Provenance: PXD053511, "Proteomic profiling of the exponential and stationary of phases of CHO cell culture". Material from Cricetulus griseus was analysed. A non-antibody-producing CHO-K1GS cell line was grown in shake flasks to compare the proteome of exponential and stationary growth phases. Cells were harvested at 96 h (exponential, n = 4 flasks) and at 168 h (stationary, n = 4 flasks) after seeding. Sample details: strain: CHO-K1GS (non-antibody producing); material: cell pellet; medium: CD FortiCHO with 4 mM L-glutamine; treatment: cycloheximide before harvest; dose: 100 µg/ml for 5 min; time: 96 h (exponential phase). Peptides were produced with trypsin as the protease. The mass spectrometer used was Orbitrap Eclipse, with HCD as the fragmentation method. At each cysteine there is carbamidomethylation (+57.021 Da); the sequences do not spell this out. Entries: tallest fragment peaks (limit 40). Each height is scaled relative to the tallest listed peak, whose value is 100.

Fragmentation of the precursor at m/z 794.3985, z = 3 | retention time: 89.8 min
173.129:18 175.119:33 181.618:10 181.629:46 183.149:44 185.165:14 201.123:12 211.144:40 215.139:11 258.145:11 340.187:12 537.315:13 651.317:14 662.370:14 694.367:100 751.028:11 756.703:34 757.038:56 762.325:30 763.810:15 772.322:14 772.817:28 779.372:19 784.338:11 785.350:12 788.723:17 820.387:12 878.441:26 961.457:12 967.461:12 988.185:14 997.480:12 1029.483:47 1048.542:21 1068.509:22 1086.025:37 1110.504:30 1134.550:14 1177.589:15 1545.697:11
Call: no confident match